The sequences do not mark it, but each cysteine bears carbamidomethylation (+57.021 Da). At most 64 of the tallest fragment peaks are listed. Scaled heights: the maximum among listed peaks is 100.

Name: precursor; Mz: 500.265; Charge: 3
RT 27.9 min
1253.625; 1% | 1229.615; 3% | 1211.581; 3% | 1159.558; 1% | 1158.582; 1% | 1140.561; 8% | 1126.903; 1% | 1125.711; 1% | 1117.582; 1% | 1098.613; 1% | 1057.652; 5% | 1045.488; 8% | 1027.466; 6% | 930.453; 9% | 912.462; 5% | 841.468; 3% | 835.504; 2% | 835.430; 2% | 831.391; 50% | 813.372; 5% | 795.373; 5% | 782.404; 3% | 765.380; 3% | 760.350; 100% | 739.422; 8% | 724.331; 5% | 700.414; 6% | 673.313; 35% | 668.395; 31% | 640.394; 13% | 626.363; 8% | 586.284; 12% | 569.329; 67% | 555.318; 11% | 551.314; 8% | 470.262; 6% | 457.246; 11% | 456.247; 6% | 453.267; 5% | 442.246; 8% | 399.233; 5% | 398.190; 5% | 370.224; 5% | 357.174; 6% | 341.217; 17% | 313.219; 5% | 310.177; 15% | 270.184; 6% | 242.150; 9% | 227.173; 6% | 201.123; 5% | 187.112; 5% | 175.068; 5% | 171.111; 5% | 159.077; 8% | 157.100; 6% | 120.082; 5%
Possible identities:
#1 VGIALDVASSEFYK | 99%
PTMs: none | Chemical formula: C69H107N15O22 | Monoisotopic mass: 1497.7715 Da | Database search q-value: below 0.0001 | Order not fixed by the main ion series: V1-G2, Y13-K14
Peak identities:
y6	760.35
b6	569.33
y7	831.39
y5	673.31
b7	668.40
b4	341.22
y2	310.18
y4	586.28
y3	457.25
int GIA	242.15
y8	930.45
b8	739.42
b6-H2O	551.31
y9	1045.49
y10-H2O	1140.56
int AS	159.08
b2	157.10
b3	270.18
y9-H2O	1027.47
immonium F	120.08
y7-H2O	813.37
y8-H2O	912.46
y11-H2O	1211.58
y11	1229.62
y10	1158.58

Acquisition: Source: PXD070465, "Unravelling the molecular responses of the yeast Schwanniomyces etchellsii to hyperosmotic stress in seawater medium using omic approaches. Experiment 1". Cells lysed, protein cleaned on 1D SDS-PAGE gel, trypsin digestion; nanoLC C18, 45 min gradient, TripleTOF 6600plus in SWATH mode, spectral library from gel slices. Recorded for this sample: organism: Schwanniomyces etchellsii; strain: CECT 11406; material: yeast cells. The sample was digested using trypsin. Spectra from TripleTOF 6600+.